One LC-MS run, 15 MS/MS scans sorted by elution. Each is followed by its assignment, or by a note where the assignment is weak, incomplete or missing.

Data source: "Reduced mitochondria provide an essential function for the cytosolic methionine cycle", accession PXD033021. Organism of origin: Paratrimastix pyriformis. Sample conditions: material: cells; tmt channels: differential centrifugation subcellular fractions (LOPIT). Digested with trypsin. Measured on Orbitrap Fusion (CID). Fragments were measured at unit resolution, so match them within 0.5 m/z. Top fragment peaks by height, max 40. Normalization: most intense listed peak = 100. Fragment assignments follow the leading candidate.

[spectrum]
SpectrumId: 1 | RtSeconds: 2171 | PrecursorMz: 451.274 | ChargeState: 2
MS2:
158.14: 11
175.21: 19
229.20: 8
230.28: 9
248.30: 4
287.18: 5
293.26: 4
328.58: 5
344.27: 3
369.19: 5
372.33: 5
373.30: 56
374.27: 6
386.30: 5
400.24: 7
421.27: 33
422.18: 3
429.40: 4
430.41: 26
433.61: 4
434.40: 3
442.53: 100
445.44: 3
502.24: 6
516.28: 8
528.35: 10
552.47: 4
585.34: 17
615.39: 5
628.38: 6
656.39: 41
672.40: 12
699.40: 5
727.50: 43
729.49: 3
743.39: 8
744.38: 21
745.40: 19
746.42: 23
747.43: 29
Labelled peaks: prec-H2O²⁺ = 442.53, b6 = 727.50, b5 = 656.39, y1 = 175.21, b4 = 585.34, y1-NH3 = 158.14, b3 = 528.35, y2-NH3 = 229.20, b2 = 400.24, y5 = 502.24, a5 = 628.38, a6 = 699.40, y6 = 615.39, a2 = 372.33, b1 = 287.18
Top hit: (+229.16)-GLQGAAR, 95%
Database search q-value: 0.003; Protein's organism: Paratrimastix pyriformis

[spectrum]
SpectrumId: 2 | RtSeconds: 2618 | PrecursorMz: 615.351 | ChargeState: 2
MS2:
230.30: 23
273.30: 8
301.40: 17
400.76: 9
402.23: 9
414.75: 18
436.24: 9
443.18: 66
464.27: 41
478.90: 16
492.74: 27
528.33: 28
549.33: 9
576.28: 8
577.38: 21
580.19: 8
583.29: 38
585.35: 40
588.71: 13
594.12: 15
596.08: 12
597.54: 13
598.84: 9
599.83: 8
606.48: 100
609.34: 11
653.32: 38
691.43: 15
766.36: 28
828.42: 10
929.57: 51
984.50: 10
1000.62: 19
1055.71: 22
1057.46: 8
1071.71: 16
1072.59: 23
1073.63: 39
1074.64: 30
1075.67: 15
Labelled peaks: no ion series assigned
Top hit: none found

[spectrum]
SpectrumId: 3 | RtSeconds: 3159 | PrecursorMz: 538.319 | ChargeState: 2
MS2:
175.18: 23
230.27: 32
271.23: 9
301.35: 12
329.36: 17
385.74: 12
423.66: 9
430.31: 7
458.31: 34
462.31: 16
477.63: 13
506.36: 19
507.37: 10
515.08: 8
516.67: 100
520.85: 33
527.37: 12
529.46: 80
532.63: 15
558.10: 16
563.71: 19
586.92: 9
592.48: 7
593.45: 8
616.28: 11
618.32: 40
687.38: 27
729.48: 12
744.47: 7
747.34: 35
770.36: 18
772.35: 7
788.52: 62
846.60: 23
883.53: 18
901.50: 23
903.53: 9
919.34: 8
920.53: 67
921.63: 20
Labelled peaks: prec-H2O²⁺ = 529.46, b6 = 788.52, y6 = 618.32, y7 = 747.34, b2 = 458.31, b5 = 687.38, b7 = 901.50, y1 = 175.18, b6-H2O = 770.36, b7-H2O = 883.53, b1 = 329.36, a1 = 301.35, b4 = 616.28, y2-NH3 = 271.23, a2 = 430.31
Top hit: (+229.16)-VETGATIR, 90%
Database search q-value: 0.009; Protein's organism: Paratrimastix pyriformis

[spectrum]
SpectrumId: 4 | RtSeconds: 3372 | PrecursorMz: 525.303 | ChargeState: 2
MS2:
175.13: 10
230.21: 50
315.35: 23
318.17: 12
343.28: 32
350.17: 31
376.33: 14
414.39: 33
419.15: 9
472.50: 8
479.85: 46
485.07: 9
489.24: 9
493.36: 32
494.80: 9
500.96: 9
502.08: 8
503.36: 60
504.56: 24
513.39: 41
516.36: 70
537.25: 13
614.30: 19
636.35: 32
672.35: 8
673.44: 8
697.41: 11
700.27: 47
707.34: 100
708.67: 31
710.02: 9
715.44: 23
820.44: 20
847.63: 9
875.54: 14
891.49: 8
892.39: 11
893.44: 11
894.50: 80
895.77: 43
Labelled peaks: y6 = 707.34, prec-H2O²⁺ = 516.36, b3 = 513.39, b2 = 414.39, y5 = 636.35, b1 = 343.28, b5 = 715.44, a1 = 315.35, b4 = 614.30, b6 = 875.54, y4 = 537.25, y2-NH3 = 318.17, b5-H2O = 697.41, y1 = 175.13, y3-NH3 = 419.15
Top hit: (+229.16)-IAVTTC(+57.02)R, 95%
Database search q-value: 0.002; Protein's organism: Paratrimastix pyriformis

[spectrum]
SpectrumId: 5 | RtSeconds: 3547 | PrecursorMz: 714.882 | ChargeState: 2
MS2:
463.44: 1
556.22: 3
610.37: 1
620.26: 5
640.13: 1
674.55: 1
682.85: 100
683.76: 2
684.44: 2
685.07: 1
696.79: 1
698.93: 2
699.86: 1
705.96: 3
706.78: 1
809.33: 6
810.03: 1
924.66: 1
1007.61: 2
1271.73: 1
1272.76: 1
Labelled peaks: y5 = 809.33, b3 = 620.26, prec-H2O²⁺ = 705.96, y3 = 610.37
Top hit: (+229.16)-QM(+15.99)DAQFSK(+229.16), 85%
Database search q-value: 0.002; Protein's organism: Paratrimastix pyriformis

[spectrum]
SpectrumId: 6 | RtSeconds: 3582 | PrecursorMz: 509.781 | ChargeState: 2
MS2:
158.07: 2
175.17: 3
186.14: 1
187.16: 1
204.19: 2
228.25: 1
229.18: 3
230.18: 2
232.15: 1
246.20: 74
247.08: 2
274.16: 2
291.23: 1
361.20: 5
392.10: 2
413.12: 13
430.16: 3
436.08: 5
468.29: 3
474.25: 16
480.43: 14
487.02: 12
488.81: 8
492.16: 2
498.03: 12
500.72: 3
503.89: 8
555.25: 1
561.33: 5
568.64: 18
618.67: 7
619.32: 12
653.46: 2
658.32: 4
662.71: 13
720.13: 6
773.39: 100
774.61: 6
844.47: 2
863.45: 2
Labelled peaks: b5 = 773.39, y2 = 246.20, b2 = 474.25, b3 = 561.33, y2-NH3 = 229.18, y1 = 175.17, prec-H2O²⁺ = 500.72, b6 = 844.47
Top hit: (+229.16)-MLSPDAR, 85%
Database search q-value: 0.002; Protein's organism: Paratrimastix pyriformis

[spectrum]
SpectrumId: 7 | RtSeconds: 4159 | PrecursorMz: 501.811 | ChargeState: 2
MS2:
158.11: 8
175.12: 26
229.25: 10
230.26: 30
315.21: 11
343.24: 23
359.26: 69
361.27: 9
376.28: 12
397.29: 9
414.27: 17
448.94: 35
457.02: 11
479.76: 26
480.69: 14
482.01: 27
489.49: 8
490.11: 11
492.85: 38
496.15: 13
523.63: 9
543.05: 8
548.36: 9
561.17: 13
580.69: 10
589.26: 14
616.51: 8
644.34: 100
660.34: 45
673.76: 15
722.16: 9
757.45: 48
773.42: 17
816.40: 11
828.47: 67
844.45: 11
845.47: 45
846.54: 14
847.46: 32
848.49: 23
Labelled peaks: no ion series assigned
Top hit: no peptide assigned

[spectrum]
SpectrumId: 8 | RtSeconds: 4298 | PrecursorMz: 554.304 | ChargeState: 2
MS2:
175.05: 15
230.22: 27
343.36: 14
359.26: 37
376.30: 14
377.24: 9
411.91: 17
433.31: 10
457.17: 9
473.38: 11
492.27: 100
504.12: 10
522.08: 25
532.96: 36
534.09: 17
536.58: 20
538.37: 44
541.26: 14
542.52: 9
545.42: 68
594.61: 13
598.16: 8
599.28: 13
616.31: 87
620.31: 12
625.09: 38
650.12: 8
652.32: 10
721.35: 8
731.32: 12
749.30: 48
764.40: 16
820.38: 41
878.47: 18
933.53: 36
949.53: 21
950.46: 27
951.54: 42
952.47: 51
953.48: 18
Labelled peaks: b2 = 492.27, y5 = 616.31, prec-H2O²⁺ = 545.42, b4 = 749.30, b5 = 820.38, y3 = 359.26, b6 = 933.53, y1 = 175.05, y5-NH3 = 599.28, y6 = 731.32, b3 = 620.31, b1 = 377.24, a4 = 721.35
Top hit: (+229.16)-FDQEALR, 85%
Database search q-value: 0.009

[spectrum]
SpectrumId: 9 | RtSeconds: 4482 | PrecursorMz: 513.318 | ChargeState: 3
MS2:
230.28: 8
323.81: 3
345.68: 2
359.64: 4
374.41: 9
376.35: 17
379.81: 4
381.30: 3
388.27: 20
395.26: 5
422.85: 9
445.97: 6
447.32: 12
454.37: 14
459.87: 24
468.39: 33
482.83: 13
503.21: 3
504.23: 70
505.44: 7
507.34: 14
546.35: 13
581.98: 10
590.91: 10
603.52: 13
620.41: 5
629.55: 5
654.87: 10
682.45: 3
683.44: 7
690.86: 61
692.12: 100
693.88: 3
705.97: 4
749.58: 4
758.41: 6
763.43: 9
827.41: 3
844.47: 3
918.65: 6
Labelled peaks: b4²⁺ = 459.87, y1 = 376.35, y2 = 507.34, y3-NH3 = 603.52, b6²⁺ = 581.98, b4 = 918.65, y3 = 620.41, y4 = 749.58
Top hit: (+229.16)-K(+229.16)MAEIMK(+229.16), 85%
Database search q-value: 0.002; Protein's organism: Paratrimastix pyriformis

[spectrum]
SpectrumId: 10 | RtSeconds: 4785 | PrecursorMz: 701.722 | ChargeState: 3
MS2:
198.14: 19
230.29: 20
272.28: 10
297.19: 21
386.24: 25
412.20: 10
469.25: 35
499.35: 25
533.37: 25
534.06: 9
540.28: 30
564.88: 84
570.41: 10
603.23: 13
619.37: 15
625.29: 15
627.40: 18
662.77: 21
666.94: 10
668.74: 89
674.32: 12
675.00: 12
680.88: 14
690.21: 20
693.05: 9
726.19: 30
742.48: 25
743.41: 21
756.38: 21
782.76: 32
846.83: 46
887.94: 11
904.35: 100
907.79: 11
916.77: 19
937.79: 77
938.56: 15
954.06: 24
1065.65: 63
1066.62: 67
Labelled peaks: no ion series assigned
Top hit: none found

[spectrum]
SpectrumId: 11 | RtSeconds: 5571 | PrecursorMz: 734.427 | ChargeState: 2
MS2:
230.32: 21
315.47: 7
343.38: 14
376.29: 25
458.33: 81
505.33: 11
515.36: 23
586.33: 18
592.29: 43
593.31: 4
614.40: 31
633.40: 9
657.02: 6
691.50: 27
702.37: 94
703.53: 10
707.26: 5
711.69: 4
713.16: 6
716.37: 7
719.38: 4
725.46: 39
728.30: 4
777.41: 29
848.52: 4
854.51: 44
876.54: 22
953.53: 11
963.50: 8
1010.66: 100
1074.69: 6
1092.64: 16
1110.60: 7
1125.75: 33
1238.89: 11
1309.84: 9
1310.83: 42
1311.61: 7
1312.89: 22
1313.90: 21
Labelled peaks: no ion series assigned
Top hit: unknown

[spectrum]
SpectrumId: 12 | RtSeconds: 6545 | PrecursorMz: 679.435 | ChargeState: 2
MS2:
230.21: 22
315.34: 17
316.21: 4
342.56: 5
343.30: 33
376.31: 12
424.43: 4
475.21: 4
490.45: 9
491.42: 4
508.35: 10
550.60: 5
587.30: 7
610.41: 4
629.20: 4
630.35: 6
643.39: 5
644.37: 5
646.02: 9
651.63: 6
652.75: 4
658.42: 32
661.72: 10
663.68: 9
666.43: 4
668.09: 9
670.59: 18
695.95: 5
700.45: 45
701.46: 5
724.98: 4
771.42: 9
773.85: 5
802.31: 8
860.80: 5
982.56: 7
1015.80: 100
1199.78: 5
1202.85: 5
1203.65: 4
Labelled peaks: y7 = 1015.80, y4 = 700.45, b1 = 343.30, b4 = 658.42, prec-H2O²⁺ = 670.59, a1 = 315.34, y1 = 376.31, y7²⁺ = 508.35, y5 = 771.42, b3 = 587.30, b7 = 982.56, a4 = 630.35, y4 13C = 701.46, y2 = 475.21
Top hit: (+229.16)-LPFAPQVK(+229.16), 75%

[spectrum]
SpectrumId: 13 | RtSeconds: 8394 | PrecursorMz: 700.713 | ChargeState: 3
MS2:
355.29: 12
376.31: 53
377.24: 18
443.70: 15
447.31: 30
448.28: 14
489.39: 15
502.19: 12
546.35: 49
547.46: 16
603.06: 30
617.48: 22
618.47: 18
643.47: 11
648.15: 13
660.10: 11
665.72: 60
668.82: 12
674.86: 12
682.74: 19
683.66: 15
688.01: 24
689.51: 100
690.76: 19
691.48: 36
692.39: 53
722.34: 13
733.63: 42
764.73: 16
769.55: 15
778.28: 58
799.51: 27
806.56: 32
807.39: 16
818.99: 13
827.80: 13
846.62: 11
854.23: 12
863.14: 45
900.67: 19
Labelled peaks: b12²⁺ = 778.28, y1 = 376.31, y3 = 546.35, b14²⁺ = 863.14, b11-H2O²⁺ = 733.63, b13²⁺ = 806.56, y4 = 617.48, y1 13C = 377.24, y3 13C = 547.46, y2 = 489.39, b10²⁺ = 668.82, b10-H2O²⁺ = 660.10
Top hit: (+229.16)-ELC(+57.02)LDGNGFTFAGLK(+229.16), 90%
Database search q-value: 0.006; Protein's organism: Paratrimastix pyriformis

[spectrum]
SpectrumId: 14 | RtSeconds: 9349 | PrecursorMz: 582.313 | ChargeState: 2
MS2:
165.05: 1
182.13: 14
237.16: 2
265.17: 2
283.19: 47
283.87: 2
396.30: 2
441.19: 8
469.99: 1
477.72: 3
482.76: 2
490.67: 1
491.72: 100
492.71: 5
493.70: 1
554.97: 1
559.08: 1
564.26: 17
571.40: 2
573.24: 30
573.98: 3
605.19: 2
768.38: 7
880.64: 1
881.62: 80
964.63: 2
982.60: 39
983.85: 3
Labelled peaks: no ion series assigned
Top hit: none found

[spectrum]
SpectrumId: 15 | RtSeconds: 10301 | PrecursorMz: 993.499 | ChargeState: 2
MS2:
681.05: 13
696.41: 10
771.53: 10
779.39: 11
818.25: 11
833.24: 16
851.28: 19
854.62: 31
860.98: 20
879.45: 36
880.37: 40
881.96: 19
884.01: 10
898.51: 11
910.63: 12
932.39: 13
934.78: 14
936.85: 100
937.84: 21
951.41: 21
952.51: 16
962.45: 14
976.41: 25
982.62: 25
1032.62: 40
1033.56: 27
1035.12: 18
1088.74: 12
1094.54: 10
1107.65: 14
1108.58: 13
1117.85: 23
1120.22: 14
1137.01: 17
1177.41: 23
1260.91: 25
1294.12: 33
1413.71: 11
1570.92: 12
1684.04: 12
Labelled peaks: y8 = 936.85, b9-H2O = 1032.62, y7 = 879.45, b9-H2O 13C = 1033.56, y8 13C = 937.84, b8 = 951.41, b8 13C = 952.51, b10 = 1107.65, b6 = 779.39
Top hit: (+42.01)-M(+15.99)ESLFIATVGGEYLIER, 80%